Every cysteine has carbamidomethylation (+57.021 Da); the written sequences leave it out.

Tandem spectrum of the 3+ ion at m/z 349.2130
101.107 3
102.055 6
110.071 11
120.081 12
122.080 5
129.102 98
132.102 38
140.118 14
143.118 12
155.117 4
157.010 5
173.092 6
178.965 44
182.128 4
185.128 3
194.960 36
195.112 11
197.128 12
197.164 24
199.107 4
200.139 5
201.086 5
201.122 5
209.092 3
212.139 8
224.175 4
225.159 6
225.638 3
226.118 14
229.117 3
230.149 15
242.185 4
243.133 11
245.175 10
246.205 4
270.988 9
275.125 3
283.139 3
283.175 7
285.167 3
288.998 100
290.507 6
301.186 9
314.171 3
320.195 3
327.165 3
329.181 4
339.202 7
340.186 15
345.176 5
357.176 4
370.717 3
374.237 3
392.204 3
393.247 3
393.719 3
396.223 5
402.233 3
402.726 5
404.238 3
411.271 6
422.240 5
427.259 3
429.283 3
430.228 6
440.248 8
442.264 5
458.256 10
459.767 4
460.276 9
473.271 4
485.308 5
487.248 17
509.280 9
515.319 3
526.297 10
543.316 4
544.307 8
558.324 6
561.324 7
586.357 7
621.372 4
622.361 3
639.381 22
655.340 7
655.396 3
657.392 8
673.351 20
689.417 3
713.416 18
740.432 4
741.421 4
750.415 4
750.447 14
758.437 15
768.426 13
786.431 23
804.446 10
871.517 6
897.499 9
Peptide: KLDKTKAEL (prob. 0.99)
Modifications: none
Theoretical neutral mass: 1044.6179 Da
Backbone bonds with an ion: 6 of 8
Residues whose order the peaks leave open: K1-L2, K6-A7
Assigned peaks: a1 at 101.107 | imm E at 102.055 | y1 at 132.102 | b2-18 at 224.175 | b2-17 at 225.159 | b2 at 242.185 | y2-18 at 243.133 | b5-17^2 at 285.167 | y3-18 at 314.171 | b3-18 at 339.202 | b3-17 at 340.186 | b7^2 at 393.247 | y7-18^2 at 393.719 | y7^2 at 402.726 | y4-18 at 442.264 | y4 at 460.276 | b4 at 485.308 | y5-18 at 543.316 | y5 at 561.324 | b5 at 586.357 | y6 at 689.417 | y7-18 at 786.431 | y7 at 804.446 | b8-17 at 897.499

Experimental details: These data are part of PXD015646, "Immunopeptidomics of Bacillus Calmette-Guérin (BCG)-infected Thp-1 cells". Conditions of this sample: organism: Homo sapiens infected with Mycobacterium bovis BCG; strain: THP-1; material: macrophage-like cells (PMA-differentiated); treatment: infection with BCG-GFP; extract: HLA class I-bound peptides (W6/32 immunoprecipitation); fraction: pooled odd HPLC fractions. Enzyme field: none; sample not digested. Which instrument? Orbitrap Fusion Lumos.